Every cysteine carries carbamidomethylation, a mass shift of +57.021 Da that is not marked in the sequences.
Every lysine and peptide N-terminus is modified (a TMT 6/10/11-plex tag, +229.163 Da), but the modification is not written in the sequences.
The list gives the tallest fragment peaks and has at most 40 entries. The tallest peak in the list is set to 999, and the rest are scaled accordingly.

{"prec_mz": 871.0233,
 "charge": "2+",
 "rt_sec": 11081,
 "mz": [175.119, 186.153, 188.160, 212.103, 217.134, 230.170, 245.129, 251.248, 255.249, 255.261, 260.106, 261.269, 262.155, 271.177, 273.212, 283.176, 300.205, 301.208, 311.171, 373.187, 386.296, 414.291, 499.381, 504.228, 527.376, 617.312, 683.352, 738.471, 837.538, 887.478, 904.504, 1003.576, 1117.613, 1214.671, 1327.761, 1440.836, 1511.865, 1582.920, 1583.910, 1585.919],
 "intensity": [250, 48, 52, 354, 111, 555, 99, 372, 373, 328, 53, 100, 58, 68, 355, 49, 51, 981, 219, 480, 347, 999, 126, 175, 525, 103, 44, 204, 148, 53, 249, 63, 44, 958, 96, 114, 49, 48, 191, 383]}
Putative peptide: ALIPNVPFQMLLR, probability 0.99
Modifications: only the fixed ones | Chemical formula: C79[13C]4H138N19[15N]O18S | Theoretical neutral mass: 1740.0323 Da | Intensity explained: 79% | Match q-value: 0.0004 | Measured neutral mass: 1740.032 Da | Order not shown by the fragments: P7-L12
Peaks accounted for:
175.119  y1
212.103  internal PN
217.134  internal PF-CO
230.170  cleaved tag
245.129  internal PF
260.106  internal QM
271.177  y2-NH3
273.212  a1
301.208  b1
311.171  internal PNV
373.187  internal PFQ
386.296  a2
414.291  b2
499.381  a3
504.228  internal PFQM
527.376  b3
617.312  internal PFQML
683.352  internal PNVPFQ
738.471  b5
837.538  b6
887.478  y7-NH3
904.504  y7
1003.576  y8
1117.613  y9
1214.671  y10
1327.761  y11
1440.836  y12

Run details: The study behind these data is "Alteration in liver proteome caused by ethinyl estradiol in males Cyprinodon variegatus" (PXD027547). The sample was sourced from Cyprinodon variegatus. Digestion enzyme: trypsin. Spectra from LTQ Orbitrap Elite.